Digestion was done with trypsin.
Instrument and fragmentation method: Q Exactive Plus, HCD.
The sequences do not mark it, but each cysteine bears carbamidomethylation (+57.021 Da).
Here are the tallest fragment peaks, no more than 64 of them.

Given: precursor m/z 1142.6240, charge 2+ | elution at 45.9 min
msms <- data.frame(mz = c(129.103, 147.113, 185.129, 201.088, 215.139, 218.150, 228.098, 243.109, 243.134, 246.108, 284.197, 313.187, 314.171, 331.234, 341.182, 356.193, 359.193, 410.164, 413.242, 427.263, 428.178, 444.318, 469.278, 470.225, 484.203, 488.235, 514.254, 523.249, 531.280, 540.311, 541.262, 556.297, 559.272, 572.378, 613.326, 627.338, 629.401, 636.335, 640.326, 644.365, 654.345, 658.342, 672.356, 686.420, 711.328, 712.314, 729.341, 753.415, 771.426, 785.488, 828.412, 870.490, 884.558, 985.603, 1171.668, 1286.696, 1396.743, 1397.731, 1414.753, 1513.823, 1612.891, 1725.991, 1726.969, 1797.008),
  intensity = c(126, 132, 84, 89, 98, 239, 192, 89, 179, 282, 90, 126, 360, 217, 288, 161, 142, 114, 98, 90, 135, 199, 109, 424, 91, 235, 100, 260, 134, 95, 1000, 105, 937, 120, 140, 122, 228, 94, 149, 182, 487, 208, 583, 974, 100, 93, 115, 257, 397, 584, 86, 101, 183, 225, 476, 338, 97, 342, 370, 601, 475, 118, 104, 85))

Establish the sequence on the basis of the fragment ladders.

A precursor at m/z 1142.6240 with charge 2+ means a neutral mass of 2283.233 Da.

Reading the y ions from the C-terminus, with water plus a proton (19.018) as the start:
y1 147.113: +128.095 = K
y2 218.150: +71.037 = A
y3 331.234: +113.084 = L/I
y4 444.318: +113.084 = L/I
y5 572.378: +128.060 = Q
y6 629.401: +57.023 = G
y7 686.420: +57.019 = G
y8 785.488: +99.068 = V
y9 884.558: +99.070 = V
y10 985.603: +101.045 = T
y(n) 1171.668: +186.065 = a gap that may be W, or A + D, or E + G (this step gives no order)
y(n) 1286.696: +115.028 = D
y(n) 1414.753: +128.057 = Q
y(n) 1513.823: +99.070 = V
y(n) 1612.891: +99.068 = V
y(n) 1797.008: +184.117 = a gap that may be A + L/I (this step gives no order)
Intact peptide (MH+) less the final y ion: 487.23 = a gap, left open

b series, read from the N-terminus, beginning at a proton (1.007):
b(n) 246.108: +245.101 = a gap that may be M + N (this step gives no order)
b(n) 359.193: +113.085 = L/I
b(n) 488.235: +129.042 = E
b(n) 559.272: +71.037 = A
b(n) 672.356: +113.084 = L/I
b(n) 771.426: +99.070 = V
b(n) 870.490: +99.064 = V

Together the steps give (245.101 Da)LEALVVQD(186.065 Da)TVVGGQLLAK, with each open stretch written as its mass. L = Leu or Ile.

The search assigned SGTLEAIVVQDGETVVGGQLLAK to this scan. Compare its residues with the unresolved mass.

SGT weighs 245.101, for the gap of 245.101.
GE weighs 186.064, for the gap of 186.065.
The whole peptide comes to 2283.232 Da, against 2283.233 measured.

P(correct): 99%
Peak assignments:
129.103,y(1)-18
147.113,y(1)
185.129,AI internal
201.088,EA internal
215.139,TL internal
218.150,y(2)
228.098,b(3)-18
243.109,GGQ internal
243.134,LE internal
246.108,b(3)
284.197,AIV internal
313.187,VVGG internal
314.171,LEA internal
331.234,y(3)
341.182,b(4)-18
356.193,GGQL internal
359.193,b(4)
413.242,EAIV internal
444.318,y(4)
470.225,b(5)-18
488.235,b(5)
531.280,a(6)
541.262,b(6)-18
559.272,b(6)
572.378,y(5)
629.401,y(6)
644.365,a(7)
654.345,b(7)-18
672.356,b(7)
686.420,y(7)
753.415,b(8)-18
771.426,b(8)
785.488,y(8)
870.490,b(9)
884.558,y(9)
985.603,y(10)
1171.668,y(12)
1286.696,y(13)
1396.743,y(14)-18
1397.731,y(14)-17
1414.753,y(14)
1513.823,y(15)
1612.891,y(16)
1797.008,y(18)